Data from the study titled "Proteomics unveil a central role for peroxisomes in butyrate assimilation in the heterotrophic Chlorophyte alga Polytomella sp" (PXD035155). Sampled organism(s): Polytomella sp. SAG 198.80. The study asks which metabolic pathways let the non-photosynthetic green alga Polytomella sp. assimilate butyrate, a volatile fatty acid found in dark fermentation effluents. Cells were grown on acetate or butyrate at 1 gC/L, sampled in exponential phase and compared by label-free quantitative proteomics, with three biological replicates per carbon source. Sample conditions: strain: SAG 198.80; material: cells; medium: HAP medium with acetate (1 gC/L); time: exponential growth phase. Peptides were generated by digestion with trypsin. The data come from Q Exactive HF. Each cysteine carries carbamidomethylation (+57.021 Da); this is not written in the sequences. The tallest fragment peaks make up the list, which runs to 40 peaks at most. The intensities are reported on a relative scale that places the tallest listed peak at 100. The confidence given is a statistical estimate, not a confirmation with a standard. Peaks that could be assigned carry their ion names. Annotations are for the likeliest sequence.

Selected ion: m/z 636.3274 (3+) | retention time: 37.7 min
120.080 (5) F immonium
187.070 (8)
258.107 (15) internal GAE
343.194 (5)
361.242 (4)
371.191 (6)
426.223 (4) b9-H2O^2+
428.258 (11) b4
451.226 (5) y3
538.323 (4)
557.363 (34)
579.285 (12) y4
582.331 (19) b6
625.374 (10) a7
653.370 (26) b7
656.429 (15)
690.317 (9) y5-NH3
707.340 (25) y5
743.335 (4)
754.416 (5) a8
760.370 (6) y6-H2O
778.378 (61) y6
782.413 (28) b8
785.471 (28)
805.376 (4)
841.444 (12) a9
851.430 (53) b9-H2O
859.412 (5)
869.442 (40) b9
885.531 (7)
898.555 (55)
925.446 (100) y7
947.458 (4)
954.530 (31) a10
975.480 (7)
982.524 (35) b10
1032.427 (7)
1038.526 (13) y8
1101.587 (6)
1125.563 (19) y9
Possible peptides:
1. RASLPGAESLFAQQFER 99%
Elemental formula: C84H131N25O26; Monoisotopic mass: 1905.9697 Da; Explained intensity: 73%; Cleavages seen: 10 of 16; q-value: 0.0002; Protein match: Clathrin heavy chain (PPAR00522_LOCUS12783, A0A7S0V4E8); Measured neutral mass: 1905.960 Da; Order taken from the database: R1-L4, P5-G6, F15-R17